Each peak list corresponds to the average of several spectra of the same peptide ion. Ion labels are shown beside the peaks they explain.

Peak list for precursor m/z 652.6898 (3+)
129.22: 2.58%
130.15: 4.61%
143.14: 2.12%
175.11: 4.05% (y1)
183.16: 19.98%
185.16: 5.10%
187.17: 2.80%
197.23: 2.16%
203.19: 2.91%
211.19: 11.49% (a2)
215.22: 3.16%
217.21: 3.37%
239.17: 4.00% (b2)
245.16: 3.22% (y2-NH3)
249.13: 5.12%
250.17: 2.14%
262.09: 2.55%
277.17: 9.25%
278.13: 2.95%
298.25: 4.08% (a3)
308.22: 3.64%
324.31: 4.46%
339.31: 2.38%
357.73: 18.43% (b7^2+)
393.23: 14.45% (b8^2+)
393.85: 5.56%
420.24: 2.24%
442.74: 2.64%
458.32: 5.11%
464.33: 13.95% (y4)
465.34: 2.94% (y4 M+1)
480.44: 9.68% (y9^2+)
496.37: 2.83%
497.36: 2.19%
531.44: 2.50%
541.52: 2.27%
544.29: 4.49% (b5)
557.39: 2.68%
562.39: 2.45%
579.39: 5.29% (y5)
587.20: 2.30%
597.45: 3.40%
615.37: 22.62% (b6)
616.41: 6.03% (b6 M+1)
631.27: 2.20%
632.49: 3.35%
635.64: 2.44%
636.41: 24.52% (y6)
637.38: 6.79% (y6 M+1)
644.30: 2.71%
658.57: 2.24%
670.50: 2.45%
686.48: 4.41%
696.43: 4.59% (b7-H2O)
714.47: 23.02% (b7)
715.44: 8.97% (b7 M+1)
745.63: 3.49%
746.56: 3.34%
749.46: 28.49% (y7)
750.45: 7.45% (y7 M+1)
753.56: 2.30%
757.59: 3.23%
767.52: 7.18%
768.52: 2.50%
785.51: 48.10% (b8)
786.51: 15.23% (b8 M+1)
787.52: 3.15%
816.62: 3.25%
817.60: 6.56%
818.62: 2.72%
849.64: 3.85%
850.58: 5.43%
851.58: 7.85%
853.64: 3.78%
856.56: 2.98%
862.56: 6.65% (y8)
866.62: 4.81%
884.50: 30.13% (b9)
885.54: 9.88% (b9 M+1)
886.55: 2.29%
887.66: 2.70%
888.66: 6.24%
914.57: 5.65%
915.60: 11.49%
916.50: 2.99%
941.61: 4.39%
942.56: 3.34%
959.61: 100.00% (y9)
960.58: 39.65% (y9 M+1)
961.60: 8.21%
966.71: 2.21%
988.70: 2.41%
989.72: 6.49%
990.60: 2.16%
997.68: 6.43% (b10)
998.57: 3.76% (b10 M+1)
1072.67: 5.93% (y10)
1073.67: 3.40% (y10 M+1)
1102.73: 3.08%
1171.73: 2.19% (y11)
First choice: HTSFAAVAVIPILGDTTSR
Estimated confidence: near certain, 99%
Mods: none
Chemical formula: C87H142N24O27
Calculated monoisotopic mass: 1955.0476 Da
Bond coverage: 13 of 18
Order not fixed by the main ion series: H1-T2, S3-A5, T16-S18

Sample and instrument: The sample was sourced from Zea mays. Precursor fragmentation: HCD. Fragment m/z values are accurate only to about 0.5.